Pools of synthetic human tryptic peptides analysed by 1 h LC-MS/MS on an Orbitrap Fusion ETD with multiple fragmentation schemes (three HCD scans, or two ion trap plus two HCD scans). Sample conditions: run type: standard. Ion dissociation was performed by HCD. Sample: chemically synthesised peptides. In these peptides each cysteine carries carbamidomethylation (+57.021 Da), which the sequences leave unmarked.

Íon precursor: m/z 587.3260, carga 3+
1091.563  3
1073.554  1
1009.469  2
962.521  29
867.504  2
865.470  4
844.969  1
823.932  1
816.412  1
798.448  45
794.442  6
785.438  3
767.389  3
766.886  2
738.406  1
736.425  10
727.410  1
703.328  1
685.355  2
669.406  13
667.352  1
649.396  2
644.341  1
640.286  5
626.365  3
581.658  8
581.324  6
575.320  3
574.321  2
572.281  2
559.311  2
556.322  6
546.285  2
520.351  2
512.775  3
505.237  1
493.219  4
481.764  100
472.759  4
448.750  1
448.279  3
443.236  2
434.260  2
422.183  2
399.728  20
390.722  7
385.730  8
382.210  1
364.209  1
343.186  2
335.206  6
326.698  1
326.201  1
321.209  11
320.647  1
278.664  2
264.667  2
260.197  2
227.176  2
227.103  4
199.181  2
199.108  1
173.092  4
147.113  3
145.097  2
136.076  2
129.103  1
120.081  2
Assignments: 120.081: F immonium; 129.103: y1-H2O; 145.097: a2; 147.113: y1; 173.092: b2; 199.108: int(EP-CO); 199.181: int(LL-CO); 227.103: int(EP); 227.176: int(LL); 260.197: y2; 278.664: b5++; 326.201: b6-H2O++; 335.206: b6++; 390.722: b7-H2O++; 399.728: b7++; 443.236: b4; 472.759: y8-H2O++; 481.764: y8++; 512.775: b9++; 520.351: y4; 546.285: y9++; 556.322: b5; 581.324: p-H2O+++; 581.658: p-H2O+++ iso1; 649.396: y5; 669.406: b6; 703.328: int(PESEFI); 736.425: y6; 785.438: y13-H2O++; 794.442: y13++; 798.448: b7; 844.969: y14++; 865.470: y7; 962.521: y8; 1073.554: y9-H2O; 1091.563: y9
Rank 1: ATNRLLEPESEFIIK 0.99
Monoisotopic mass: 1758.9516 Da; Matched intensity: 81%; Precursor neutral mass: 1758.956 Da